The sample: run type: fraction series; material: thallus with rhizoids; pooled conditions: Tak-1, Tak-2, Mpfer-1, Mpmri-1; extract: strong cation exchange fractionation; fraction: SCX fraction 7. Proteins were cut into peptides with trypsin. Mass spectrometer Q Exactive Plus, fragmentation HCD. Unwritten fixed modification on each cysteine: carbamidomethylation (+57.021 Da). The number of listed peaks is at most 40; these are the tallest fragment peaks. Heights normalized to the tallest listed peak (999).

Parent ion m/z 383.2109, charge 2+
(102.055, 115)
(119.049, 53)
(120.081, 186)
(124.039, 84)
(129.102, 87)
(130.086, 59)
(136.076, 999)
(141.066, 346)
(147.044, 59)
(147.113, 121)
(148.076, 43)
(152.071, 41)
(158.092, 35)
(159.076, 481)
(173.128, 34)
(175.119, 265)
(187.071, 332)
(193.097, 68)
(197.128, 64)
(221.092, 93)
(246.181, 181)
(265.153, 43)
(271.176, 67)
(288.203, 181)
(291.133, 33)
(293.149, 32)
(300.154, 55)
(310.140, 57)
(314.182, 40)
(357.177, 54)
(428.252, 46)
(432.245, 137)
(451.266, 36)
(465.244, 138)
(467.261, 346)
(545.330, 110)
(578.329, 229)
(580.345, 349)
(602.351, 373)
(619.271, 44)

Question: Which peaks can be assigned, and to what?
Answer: 102.055 -> imm E, 129.102 -> y(1)-H2O, 130.086 -> y(1)-NH3, 136.076 -> imm Y, 147.113 -> y(1), 193.097 -> a(2), 221.092 -> b(2), 246.181 -> y(2), 300.154 -> internal LGE, 357.177 -> internal GLGE, 432.245 -> y(4), 545.330 -> y(5), 602.351 -> y(6)

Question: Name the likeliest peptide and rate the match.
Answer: YGLGEVK
Conf.: 0.98

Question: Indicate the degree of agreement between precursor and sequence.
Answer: That is an error of +0.5 ppm, since the calculated m/z is 383.2107.